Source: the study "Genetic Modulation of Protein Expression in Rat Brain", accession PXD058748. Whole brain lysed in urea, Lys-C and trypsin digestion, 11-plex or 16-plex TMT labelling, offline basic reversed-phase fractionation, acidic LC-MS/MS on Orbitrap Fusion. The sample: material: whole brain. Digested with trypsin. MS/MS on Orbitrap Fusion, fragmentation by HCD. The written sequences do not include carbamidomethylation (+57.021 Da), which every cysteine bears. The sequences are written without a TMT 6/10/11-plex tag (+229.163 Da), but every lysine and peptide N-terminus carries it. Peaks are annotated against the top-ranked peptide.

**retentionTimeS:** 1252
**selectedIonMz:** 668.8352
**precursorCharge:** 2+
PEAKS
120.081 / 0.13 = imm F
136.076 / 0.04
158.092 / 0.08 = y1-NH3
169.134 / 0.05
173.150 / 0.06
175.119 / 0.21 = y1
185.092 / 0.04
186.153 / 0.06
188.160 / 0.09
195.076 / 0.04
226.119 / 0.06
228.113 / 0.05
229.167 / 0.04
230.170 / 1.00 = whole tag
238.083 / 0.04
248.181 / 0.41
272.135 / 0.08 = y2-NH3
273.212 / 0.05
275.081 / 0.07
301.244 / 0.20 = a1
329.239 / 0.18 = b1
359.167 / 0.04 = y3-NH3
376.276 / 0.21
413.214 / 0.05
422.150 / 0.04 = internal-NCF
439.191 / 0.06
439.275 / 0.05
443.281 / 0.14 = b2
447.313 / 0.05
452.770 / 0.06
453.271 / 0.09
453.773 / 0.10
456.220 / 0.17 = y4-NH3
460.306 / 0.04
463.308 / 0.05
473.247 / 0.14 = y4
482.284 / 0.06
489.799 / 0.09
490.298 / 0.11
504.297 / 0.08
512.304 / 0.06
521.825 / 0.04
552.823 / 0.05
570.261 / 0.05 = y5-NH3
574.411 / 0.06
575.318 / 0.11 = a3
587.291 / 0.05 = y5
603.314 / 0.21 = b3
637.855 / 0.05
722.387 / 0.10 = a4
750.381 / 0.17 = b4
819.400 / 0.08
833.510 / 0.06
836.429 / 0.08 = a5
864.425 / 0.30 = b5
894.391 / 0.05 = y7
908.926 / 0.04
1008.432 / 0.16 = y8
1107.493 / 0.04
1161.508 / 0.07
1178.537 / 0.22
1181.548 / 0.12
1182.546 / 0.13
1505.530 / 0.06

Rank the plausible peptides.
VNCFNPSNR
Confidence in the match: 99%

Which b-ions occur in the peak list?
b1, b2, b3, b4 and b5.